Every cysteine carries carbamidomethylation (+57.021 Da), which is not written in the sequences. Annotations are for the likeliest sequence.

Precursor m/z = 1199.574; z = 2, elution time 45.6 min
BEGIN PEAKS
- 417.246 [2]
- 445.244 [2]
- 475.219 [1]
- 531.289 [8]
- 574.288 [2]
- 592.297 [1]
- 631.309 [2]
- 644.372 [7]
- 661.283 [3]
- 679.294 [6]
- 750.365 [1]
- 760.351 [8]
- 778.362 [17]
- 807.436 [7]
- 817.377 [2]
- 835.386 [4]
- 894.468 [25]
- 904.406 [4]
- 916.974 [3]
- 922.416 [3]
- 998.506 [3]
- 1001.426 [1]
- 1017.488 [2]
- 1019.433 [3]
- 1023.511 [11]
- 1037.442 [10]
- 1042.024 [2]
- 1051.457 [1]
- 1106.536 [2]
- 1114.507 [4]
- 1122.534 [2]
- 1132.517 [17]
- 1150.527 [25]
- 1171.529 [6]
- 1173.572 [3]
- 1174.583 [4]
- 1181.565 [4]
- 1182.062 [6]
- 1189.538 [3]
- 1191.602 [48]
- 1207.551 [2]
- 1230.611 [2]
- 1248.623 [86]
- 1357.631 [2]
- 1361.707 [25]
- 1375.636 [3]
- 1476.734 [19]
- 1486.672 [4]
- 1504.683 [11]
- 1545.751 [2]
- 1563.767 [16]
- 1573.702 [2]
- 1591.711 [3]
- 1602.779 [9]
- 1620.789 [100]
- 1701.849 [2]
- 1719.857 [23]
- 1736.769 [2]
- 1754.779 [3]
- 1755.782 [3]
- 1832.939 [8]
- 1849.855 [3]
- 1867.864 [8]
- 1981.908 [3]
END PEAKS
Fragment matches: 417.25 (y_3), 531.29 (y_4), 644.37 (y_5), 807.44 (y_6), 894.47 (y_7), 1023.51 (y_8), 1191.60 (y_10), 1248.62 (y_11), 1361.71 (y_12), 1476.73 (y_13), 1563.77 (y_14), 1620.79 (y_15), 1719.86 (y_16), 1832.94 (y_17), 916.97 (y_17++), 998.51 (y_18++), 1042.02 (y_19++), 1106.54 (y_20++), 679.29 (b_6), 778.36 (b_7), 835.39 (b_8), 922.42 (b_9), 1037.44 (b_10), 1150.53 (b_11), 1207.55 (b_12), 1375.64 (b_14), 1504.68 (b_15), 1591.71 (b_16), 1754.78 (b_17), 1867.86 (b_18), 1981.91 (b_19), 1174.58 (y_10-NH3), 1230.61 (y_11-H2O), 1545.75 (y_14-H2O), 1602.78 (y_15-H2O), 1701.85 (y_16-H2O), 661.28 (b_6-H2O), 760.35 (b_7-H2O), 817.38 (b_8-H2O), 904.41 (b_9-H2O), 1019.43 (b_10-H2O), 1132.52 (b_11-H2O), 1189.54 (b_12-H2O), 1357.63 (b_14-H2O), 1486.67 (b_15-H2O), 1573.70 (b_16-H2O), 1736.77 (b_17-H2O), 1849.86 (b_18-H2O), 750.37 (a_7), 1122.53 (a_11), 1755.78 (b_17 isotope)
Putative peptide: ADESYLVGSDLGPAESYLNIER [confident]
Mods: none
Elemental formula: C104H160N26O39
Explained intensity: 94%
Protein match: Pyruvate carboxylase (pycA, A0A0H3JRU9)
Position in protein: 47-68
Organism: Staphylococcus aureus
Neutral mass: 2397.133 Da
Order not shown by the fragments: A1-D2, P13-A14, I20-R22

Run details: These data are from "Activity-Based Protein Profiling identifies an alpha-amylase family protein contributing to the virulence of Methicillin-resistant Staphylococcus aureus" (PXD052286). The sample originates from Staphylococcus aureus. Sample conditions: strain: USA300 JE2; material: cells; medium: tryptic soy agar with 100 mM MgCl2; time: 24 h growth; extract: streptavidin enrichment of probe-labelled proteins. The sample was digested using trypsin. Acquisition details: instrument LTQ Orbitrap, fragmentation CID.